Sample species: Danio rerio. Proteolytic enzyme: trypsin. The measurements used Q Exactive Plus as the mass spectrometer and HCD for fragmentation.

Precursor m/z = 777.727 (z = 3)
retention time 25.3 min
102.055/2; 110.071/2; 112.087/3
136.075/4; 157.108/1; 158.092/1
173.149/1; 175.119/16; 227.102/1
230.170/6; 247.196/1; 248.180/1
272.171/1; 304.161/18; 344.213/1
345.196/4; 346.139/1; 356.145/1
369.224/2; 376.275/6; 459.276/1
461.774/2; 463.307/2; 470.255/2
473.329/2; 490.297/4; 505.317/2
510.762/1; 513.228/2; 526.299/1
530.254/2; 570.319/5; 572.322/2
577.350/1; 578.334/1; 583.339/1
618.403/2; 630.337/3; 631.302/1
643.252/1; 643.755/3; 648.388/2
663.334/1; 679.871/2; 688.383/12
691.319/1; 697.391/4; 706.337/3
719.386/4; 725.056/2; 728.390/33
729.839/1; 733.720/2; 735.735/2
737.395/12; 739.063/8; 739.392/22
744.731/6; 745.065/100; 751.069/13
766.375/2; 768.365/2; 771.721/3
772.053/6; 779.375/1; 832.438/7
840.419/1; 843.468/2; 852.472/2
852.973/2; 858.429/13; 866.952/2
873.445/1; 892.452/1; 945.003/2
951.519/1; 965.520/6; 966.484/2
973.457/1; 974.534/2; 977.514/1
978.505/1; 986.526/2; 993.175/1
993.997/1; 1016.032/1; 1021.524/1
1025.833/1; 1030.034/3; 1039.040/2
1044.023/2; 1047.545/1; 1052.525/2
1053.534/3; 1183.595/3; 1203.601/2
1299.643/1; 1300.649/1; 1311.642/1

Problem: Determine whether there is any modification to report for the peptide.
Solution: Yes. The peptide carries the following: a TMT 6/10/11-plex tag on the N-terminus and phosphorylation on S3.

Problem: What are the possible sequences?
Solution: [TMT6plex]-DRS[Phospho]PVRQPIDNLTPEER
Confidence in the match: 99%

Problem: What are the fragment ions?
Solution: 102.06: immonium E; 112.09: immonium R-NH3; 157.11: y1-H2O; 158.09: y1-NH3; 175.12: y1; 227.10: int(PE); 230.17: whole tag; 304.16: y2; 345.20: b1; 356.15: int(PEE); 461.77: b6-H3PO4^2; 510.76: b6^2; 513.23: y4-NH3; 530.25: y4; 570.32: b3-H3PO4; 631.30: y5; 688.38: b10-H3PO4^2; 745.07: parent-H3PO4^3; 771.72: parent-H2O^3; 772.05: parent-NH3^3; 832.44: y14^2; 840.42: y7-H2O; 852.47: b13-H3PO4^2; 852.97: b13-H3PO4^2 isotope; 858.43: y7; 866.95: y15-H3PO4^2; 892.45: b13-H2O^2; 945.00: y16-H3PO4^2; 965.52: b15-H3PO4^2; 973.46: y8; 994.00: y16^2; 1030.03: b16-H3PO4^2; 1183.60: y10; 1311.64: y11

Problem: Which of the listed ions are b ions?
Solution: b1 and b6.